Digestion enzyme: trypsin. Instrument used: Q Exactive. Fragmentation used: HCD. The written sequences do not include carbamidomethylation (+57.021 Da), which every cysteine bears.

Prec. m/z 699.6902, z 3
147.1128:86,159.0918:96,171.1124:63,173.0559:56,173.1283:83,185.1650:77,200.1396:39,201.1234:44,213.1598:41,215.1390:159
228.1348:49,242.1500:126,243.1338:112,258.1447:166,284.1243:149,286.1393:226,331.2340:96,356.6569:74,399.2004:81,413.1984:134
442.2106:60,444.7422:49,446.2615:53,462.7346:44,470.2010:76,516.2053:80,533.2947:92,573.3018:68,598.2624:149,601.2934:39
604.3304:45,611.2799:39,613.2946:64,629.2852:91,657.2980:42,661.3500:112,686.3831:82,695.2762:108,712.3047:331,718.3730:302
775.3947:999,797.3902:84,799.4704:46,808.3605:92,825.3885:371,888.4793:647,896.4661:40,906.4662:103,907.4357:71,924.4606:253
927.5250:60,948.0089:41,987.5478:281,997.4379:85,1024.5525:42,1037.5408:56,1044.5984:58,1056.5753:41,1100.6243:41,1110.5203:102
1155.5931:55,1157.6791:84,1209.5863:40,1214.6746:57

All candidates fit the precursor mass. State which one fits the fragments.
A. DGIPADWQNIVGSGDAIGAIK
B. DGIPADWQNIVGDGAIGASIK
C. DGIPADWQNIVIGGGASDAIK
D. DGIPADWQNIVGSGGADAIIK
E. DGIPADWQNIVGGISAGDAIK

C: DGIPADWQNIVIGGGASDAIK.

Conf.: 0.99
Identified fragments: y1 at 147.1128 | imm. W at 159.0918 | internal GI at 171.1124 | b2 at 173.0559 | internal IV-CO at 185.1650 | internal NI-CO at 200.1396 | internal IV at 213.1598 | internal NI at 228.1348 | a3 at 258.1447 | internal PAD at 284.1243 | b3 at 286.1393 | y3 at 331.2340 | y10++ at 444.7422 | y4 at 446.2615 | internal PADW at 470.2010 | y5 at 533.2947 | internal PADWQ at 598.2624 | y6 at 604.3304 | y7 at 661.3500 | internal PADWQN at 712.3047 | y8 at 718.3730 | y9 at 775.3947 | y10 at 888.4793 | y18++ at 906.4662 | y11 at 987.5478 | b9 at 997.4379 | y12 at 1100.6243 | b10 at 1110.5203 | b11 at 1209.5863 | y13 at 1214.6746